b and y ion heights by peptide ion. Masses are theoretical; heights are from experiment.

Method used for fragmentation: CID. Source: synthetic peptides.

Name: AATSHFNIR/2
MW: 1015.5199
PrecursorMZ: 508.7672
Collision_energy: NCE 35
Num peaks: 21
175.1190 75 y1
234.6137 2 b5(2+)
244.1292 38 b3
275.1608 21 y4(2+)
288.2030 60 y2
308.1479 22 b6(2+)
331.1612 16 b4
343.6903 339 y5(2+)
387.2063 341 y6(2+)
402.2459 238 y3
437.7301 999 y7(2+)
468.2201 173 b5
473.2487 272 y8(2+)
549.3143 587 y4
615.2885 89 b6
686.3733 487 y5
729.3315 47 b7
773.4053 313 y6
842.4155 125 b8
874.4530 185 y7
945.4901 1 y8

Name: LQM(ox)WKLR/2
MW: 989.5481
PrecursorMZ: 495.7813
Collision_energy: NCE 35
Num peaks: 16
175.1190 315 y1
242.1499 466 b2
288.2030 303 y2
301.6923 25 y4(2+)
352.1834 66 b5(2+)
375.2100 599 y5(2+)
389.1853 126 b3
408.7255 59 b6(2+)
416.2980 489 y3
439.2393 401 y6(2+)
575.2646 937 b4
602.3773 404 y4
703.3596 119 b5
749.4127 999 y5
816.4437 301 b6
877.4713 19 y6

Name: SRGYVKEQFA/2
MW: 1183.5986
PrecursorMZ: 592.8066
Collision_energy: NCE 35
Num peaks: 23
237.1234 149 y2
244.1404 58 b2
282.1505 6 b5(2+)
301.1619 26 b3
346.1979 53 b6(2+)
361.1976 6 y6(2+)
365.1819 58 y3
410.7192 138 b7(2+)
464.2252 152 b4
471.2400 15 y8(2+)
474.7485 373 b8(2+)
494.2245 66 y4
548.2827 500 b9(2+)
563.2936 999 b5
622.3195 193 y5
691.3886 608 b6
721.3879 53 y6
820.4312 354 b7
884.4512 21 y7
941.4727 123 y8
948.4897 175 b8
1095.5582 3 b9
1097.5739 2 y9

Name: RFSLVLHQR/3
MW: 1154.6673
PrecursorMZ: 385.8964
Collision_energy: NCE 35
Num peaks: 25
152.5920 1 b2(2+)
175.1190 68 y1
196.1080 2 b3(2+)
220.6219 416 y3(2+)
252.6501 8 b4(2+)
277.1639 356 y4(2+)
302.1843 16 b5(2+)
303.1775 379 y2
304.1768 64 b2
326.6981 82 y5(2+)
358.7263 16 b6(2+)
391.2088 44 b3
427.2558 102 b7(2+)
440.2365 999 y3
491.2851 61 b8(2+)
500.2903 66 y8(2+)
504.2929 674 b4
553.3205 561 y4
603.3613 754 b5
652.3889 51 y5
716.4454 258 b6
765.4730 3 y6
852.5050 4 y7
853.5043 7 b7
999.5734 1 y8

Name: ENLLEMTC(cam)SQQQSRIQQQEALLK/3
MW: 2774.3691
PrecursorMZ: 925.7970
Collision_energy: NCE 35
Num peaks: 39
260.1969 10 y2
287.1840 4 y5(2+)
351.2133 30 y6(2+)
357.1768 179 b3
373.2809 68 y3
415.2425 48 y7(2+)
444.3181 72 y4
470.2609 134 b4
479.2718 27 y8(2+)
573.3607 64 y5
599.3035 204 b5
701.4192 154 y6
721.4097 298 y12(2+)
730.3440 193 b6
785.4390 414 y13(2+)
829.4778 224 y7
831.3917 211 b7
849.4683 415 y14(2+)
853.3853 221 b14(2+)
892.9843 290 y15(2+)
909.9273 766 b15(2+)
957.5364 164 y8
972.9996 999 y16(2+)
973.9566 954 b16(2+)
991.4223 94 b8
1037.9858 81 b17(2+)
1070.6205 87 y9
1078.4543 27 b9
1102.0151 50 b18(2+)
1166.5365 112 b19(2+)
1202.0551 152 b20(2+)
1206.5129 95 b10
1226.7216 14 y10
1313.7535 25 y11
1334.5715 75 b11
1462.6301 47 b12
1549.6621 5 b13
1705.7632 58 b14
1784.9613 4 y15

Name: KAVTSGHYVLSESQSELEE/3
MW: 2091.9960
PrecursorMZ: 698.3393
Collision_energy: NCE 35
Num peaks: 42
200.1394 2 b2
244.1474 5 b5(2+)
277.1030 46 y2
299.2078 4 b3
341.1876 7 b7(2+)
390.1871 37 y3
400.2554 4 b4
422.7192 9 b8(2+)
472.2534 54 b9(2+)
487.2875 17 b5
519.2297 37 y4
528.7955 123 b10(2+)
544.3090 15 b6
572.3115 41 b11(2+)
606.2617 272 y5
636.8328 138 b12(2+)
680.3488 185 b13(2+)
681.3679 110 b7
734.3203 17 y6
744.3781 122 b14(2+)
775.3545 6 y13(2+)
787.8941 72 b15(2+)
821.3523 33 y7
844.4312 21 b8
847.3812 8 y15(2+)
852.4154 422 b16(2+)
897.9050 14 y16(2+)
908.9574 739 b17(2+)
943.4996 12 b9
947.4393 7 y17(2+)
950.3949 18 y8
973.4787 999 b18(2+)
982.9578 134 y18(2+)
1037.4269 55 y9
1056.5836 29 b10
1143.6157 7 b11
1150.5110 11 y10
1249.5795 5 y11
1272.6583 1 b12
1359.6903 1 b13
1412.6427 1 y12
1574.7809 1 b15

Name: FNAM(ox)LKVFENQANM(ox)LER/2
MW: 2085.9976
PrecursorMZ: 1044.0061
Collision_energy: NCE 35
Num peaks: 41
304.1616 10 y2
333.1557 48 b3
417.2456 49 y3
480.1911 67 b4
484.2571 59 b8(2+)
496.2349 10 y8(2+)
564.2810 40 y4
593.2752 117 b5
634.2904 8 y10(2+)
678.3239 125 y5
683.8246 27 y11(2+)
705.3477 13 b12(2+)
721.3702 84 b6
747.8721 74 y12(2+)
749.3610 143 y6
762.3692 10 b13(2+)
804.4141 104 y13(2+)
820.4386 327 b7
835.8869 33 b14(2+)
877.4196 157 y7
877.9318 157 y14(2+)
892.4290 11 b15(2+)
913.4504 224 y15(2+)
967.5070 156 b8
970.4719 141 y16(2+)
991.4626 562 y8
1096.5496 184 b9
1120.5051 367 y9
1210.5925 73 b10
1267.5736 999 y10
1338.6511 56 b11
1366.6420 656 y11
1409.6882 53 b12
1494.7369 220 y12
1523.7311 70 b13
1607.8210 109 y13
1670.7665 17 b14
1754.8564 8 y14
1783.8506 20 b15
1825.8936 7 y15
1912.8932 112 b16

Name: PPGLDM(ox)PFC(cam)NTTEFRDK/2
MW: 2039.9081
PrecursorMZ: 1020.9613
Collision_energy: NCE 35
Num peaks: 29
365.2183 48 b4
418.2408 47 y3
480.2453 998 b5
505.7487 12 y8(2+)
565.3093 311 y4
627.2807 104 b6
694.3519 31 y5
707.8246 128 y11(2+)
724.3334 57 b7
781.3423 153 y12(2+)
795.3995 72 y6
871.4019 176 b8
890.3951 244 b15(2+)
896.4472 103 y7
923.9086 720 y15(2+)
1010.4902 172 y8
1031.4325 12 b9
1170.5208 157 y9
1246.5231 43 b11
1317.5892 106 y10
1414.6420 360 y11
1476.6134 196 b13
1561.6774 999 y12
1623.6818 52 b14
1676.7043 13 y13
1779.7830 15 b15
1789.7883 11 y14
1894.8098 21 b16
1943.8627 28 y16

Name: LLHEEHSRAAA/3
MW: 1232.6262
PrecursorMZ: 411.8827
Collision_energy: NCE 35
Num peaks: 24
161.0921 1 y2
227.1754 56 b2
232.1292 1 y3
238.1348 1 y5(2+)
247.1421 1 b4(2+)
306.6642 22 y6(2+)
364.2343 24 b3
371.1855 39 y7(2+)
380.1928 39 b6(2+)
388.2303 31 y4
435.7068 37 y8(2+)
475.2623 52 y5
493.2769 26 b4
501.7594 3 b8(2+)
504.2363 999 y9(2+)
537.2780 8 b9(2+)
560.7783 161 y10(2+)
572.7965 14 b10(2+)
612.3212 9 y6
622.3195 5 b5
741.3638 17 y7
759.3784 1 b6
870.4064 9 y8
1007.4653 1 y9

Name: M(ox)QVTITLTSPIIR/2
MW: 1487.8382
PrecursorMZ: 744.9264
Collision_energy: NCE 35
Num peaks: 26
276.1013 144 b2
288.2030 16 y2
375.1697 263 b3
400.2554 64 y7(2+)
401.2871 73 y3
476.2173 92 b4
498.3398 414 y4
507.3213 34 y9(2+)
585.3719 513 y5
589.3014 164 b5
607.3793 28 y11(2+)
671.4086 183 y12(2+)
686.4196 702 y6
690.3491 311 b6
799.5036 338 y7
803.4332 184 b7
900.5513 999 y8
904.4808 156 b8
991.5129 186 b9
1013.6354 246 y9
1088.5657 150 b10
1114.6830 569 y10
1201.6497 22 b11
1213.7515 283 y11
1314.7338 40 b12
1341.8101 69 y12

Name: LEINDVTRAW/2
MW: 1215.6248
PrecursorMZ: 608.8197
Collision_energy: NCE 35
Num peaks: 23
205.0972 404 y1
243.1339 397 b2
276.1343 264 y2
356.2180 124 b3
374.1928 10 y6(2+)
431.2143 31 y7(2+)
432.2354 301 y3
470.2609 116 b4
471.2562 117 b8(2+)
487.7563 335 y8(2+)
506.7747 378 b9(2+)
533.2831 594 y4
552.2776 51 y9(2+)
585.2878 279 b5
632.3515 264 y5
684.3563 152 b6
747.3784 258 y6
785.4039 72 b7
861.4213 532 y7
941.5051 447 b8
974.5054 498 y8
1012.5422 999 b9
1103.5480 17 y9

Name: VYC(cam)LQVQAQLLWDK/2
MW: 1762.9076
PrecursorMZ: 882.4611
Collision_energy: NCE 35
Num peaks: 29
262.1397 65 y2
263.1390 22 b2
423.1697 229 b3
437.2451 23 y7(2+)
448.2191 468 y3
501.2744 31 y8(2+)
536.2537 138 b4
561.3031 336 y4
664.3123 236 b5
671.3799 12 y11(2+)
674.3872 284 y5
751.3952 631 y12(2+)
763.3807 518 b6
802.4457 237 y6
832.9269 116 y13(2+)
873.4828 731 y7
891.4393 73 b7
962.4764 165 b8
1001.5414 999 y8
1090.5350 194 b9
1100.6099 802 y9
1203.6190 344 b10
1228.6685 874 y10
1316.7031 589 b11
1341.7526 302 y11
1501.7832 123 y12
1502.7825 360 b12
1617.8093 105 b13
1664.8464 1 y13